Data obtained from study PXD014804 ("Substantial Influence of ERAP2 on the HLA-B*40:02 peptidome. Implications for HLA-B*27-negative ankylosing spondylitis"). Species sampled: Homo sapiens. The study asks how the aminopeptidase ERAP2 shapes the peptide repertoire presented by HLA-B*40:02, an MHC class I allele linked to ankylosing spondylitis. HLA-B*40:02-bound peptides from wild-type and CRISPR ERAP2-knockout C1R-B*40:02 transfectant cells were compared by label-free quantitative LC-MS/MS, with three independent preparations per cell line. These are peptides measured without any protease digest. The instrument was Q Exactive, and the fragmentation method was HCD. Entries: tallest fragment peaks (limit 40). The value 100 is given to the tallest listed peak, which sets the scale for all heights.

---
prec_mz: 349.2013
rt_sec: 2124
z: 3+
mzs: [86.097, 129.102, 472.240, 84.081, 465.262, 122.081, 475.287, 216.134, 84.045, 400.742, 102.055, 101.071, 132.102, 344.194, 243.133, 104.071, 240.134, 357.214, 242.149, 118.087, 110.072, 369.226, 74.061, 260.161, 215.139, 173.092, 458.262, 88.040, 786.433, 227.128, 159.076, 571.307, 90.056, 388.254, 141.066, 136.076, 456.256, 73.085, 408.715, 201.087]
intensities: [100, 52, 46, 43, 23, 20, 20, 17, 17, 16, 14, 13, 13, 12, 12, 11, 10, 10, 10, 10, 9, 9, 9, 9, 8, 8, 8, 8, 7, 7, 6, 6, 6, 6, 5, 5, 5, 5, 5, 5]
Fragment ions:
mz,ion
132.10,y1+
260.16,y2+
388.25,y3+
475.29,y4+
357.21,b3+
472.24,b4+
571.31,b5+
786.43,b7+
242.15,y2-H2O+
243.13,y2-NH3+
458.26,y4-NH3+
240.13,b2-H2O+
216.13,SK internal
344.19,SKQ internal
84.05,imm. E-H2O
84.08,imm. K-NH3
86.10,imm. L/I
88.04,imm. D
101.07,imm. Q
102.06,imm. E
Match: KEVDVSKQL (99%)
Calculated mass: 1044.5815 Da | Bonds covered: 6 of 8 | Source protein: Small kinetochore-associated protein (KNSTRN, Q9Y448) | Protein's organism: Homo sapiens | Precursor neutral mass: 1044.582 Da | Stretches of unproven order: K1-V3